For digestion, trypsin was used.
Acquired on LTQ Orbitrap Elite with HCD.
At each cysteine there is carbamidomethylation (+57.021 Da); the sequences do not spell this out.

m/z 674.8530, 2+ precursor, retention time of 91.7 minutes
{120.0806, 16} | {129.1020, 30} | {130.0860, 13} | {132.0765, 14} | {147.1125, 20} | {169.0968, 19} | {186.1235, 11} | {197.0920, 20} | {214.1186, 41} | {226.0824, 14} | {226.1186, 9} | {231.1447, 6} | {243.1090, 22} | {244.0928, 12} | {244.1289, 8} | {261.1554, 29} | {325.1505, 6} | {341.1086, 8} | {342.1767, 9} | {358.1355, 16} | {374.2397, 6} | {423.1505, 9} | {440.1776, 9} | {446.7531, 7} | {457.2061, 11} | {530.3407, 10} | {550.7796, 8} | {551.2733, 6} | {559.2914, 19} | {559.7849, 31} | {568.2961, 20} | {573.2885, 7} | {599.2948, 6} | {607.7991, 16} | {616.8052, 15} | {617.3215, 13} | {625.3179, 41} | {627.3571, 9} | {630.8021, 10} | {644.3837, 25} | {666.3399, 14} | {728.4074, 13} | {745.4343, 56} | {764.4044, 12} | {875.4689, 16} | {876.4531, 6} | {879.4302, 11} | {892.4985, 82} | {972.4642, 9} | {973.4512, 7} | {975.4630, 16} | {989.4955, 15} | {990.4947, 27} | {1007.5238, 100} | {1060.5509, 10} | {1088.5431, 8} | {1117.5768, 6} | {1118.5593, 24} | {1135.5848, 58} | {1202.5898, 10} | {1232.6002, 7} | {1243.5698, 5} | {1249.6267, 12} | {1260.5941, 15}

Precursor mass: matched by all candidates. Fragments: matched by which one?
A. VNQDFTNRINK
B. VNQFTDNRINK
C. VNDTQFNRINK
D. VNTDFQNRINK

Choice A, VNQDFTNRINK. A count of matched b and y ions gives 19 for A, 15 for B, 13 for C and 13 for D.

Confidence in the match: secure
Peak labels:
1007.5238: y8
892.4985: y7
1135.5848: y9
745.4343: y6
214.1186: b2
625.3179: y10++
559.7849: y9-NH3++
129.1020: y1-H2O
261.1554: y2
990.4947: y8-NH3
644.3837: y5
1118.5593: y9-NH3
243.1090: int(NQ)
147.1125: y1
568.2961: y9++
197.0920: b2-NH3
559.2914: y9-H2O++
875.4689: y7-NH3
358.1355: int(NQD)
975.4630: b8
120.0806: immonium F
616.8052: y10-NH3++
666.3399: p-NH3++
130.0860: y1-NH3
728.4074: y6-NH3
244.0928: int(QD)
1249.6267: y10
186.1235: a2
457.2061: b4
1202.5898: b10
1060.5509: a9
530.3407: y4
342.1767: b3
440.1776: b4-NH3
627.3571: y5-NH3
1088.5431: b9
244.1289: y2-NH3
446.7531: y7++
1232.6002: y10-NH3
325.1505: b3-NH3
374.2397: y3
1117.5768: y9-H2O